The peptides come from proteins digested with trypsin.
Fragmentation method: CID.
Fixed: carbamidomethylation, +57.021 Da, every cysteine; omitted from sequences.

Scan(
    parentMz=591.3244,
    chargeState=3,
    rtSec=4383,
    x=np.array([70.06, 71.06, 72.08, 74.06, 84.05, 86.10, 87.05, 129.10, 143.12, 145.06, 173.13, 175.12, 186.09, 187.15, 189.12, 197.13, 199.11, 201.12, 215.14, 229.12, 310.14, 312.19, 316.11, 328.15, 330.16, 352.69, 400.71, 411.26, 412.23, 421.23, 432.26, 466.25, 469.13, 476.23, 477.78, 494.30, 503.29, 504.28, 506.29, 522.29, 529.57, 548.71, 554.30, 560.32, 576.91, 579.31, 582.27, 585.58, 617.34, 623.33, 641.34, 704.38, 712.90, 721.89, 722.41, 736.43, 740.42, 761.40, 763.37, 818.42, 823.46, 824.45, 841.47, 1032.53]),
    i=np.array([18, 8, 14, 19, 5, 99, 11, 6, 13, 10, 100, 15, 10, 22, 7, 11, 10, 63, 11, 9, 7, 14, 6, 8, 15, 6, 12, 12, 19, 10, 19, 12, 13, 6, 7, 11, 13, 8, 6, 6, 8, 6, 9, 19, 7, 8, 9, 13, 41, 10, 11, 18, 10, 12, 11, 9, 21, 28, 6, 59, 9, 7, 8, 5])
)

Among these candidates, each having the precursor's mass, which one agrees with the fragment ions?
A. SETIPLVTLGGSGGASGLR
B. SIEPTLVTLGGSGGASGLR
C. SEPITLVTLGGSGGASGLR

(B)
Matches among the b and y ions: 14 for A, 17 for B and 14 for C.

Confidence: secure, 99%
Peak annotations: 70.06: immonium P | 72.08: immonium V | 74.06: immonium T | 84.05: immonium E-H2O | 86.10: immonium L/I | 173.13: a2 | 175.12: y1 | 186.09: internal GGA | 199.11: internal PT | 201.12: b2 | 330.16: b3 | 352.69: y8^2 | 400.71: y10-H2O^2 | 432.26: y4 | 466.25: y11^2 | 503.29: y5 | 560.32: y6 | 617.34: y7 | 623.33: b6-H2O | 641.34: b6 | 704.38: y8 | 712.90: y16-H2O^2 | 721.89: y16^2 | 722.41: b7-H2O | 740.42: b7 | 761.40: y9 | 818.42: y10 | 823.46: b8-H2O | 841.47: b8 | 1032.53: y12